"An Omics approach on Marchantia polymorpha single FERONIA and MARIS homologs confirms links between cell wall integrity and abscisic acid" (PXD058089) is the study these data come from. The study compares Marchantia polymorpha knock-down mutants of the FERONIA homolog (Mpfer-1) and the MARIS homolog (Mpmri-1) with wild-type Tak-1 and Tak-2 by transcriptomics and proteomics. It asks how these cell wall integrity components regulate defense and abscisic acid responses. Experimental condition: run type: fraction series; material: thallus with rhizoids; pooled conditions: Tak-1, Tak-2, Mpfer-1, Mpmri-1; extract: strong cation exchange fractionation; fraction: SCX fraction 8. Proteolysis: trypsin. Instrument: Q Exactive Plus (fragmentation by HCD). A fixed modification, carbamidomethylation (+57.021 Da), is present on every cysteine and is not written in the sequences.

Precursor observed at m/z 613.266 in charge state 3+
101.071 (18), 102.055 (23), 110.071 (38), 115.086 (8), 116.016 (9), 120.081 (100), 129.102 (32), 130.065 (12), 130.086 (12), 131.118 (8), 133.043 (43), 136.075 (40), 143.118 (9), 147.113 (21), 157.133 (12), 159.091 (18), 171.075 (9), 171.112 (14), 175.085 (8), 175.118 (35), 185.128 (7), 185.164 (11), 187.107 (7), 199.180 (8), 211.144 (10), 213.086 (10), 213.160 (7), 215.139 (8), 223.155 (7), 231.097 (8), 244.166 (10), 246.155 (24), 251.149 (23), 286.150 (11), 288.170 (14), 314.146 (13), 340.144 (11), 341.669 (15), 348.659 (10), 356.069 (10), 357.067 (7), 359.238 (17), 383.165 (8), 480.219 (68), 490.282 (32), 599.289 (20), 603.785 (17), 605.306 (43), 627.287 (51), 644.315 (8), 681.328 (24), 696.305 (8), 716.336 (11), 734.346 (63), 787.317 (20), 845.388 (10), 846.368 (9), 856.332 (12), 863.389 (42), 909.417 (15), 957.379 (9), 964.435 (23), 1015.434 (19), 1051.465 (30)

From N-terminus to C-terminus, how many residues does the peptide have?
Its length is 15 residues.

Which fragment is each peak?
175.118 = y1 +R; 246.155 = y2 +A; 359.238 = y3 +L; 490.282 = y4 +M; 605.306 = y5 +D; 734.346 = y6 +E; 863.389 = y7 +E; 964.435 = y8 +T; 1051.465 = y9 +S; 251.149 = b2 +HL; 480.219 = b4 +DN; 627.287 = b5 +F; 314.146 = b5++; 787.317 = b6 +C; 716.336 = y6-H2O; 846.368 = y7-NH3; 856.332 = b7-H2O; 957.379 = b8-H2O; 223.155 = a2; 599.289 = a5; 157.133 = internal LA-CO; 185.128 = internal LA; 213.086 = internal TE-H2O; 231.097 = internal TE; 102.055 = immonium E; 110.071 = immonium H; 120.081 = immonium F; 133.043 = immonium C(cam)

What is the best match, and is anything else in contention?
HLDNFCSTEEDMLAR
Match confidence: 99%

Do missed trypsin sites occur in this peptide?
It has none.

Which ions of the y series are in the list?
y1, y2, y3, y4, y5, y6, y7, y8 and y9.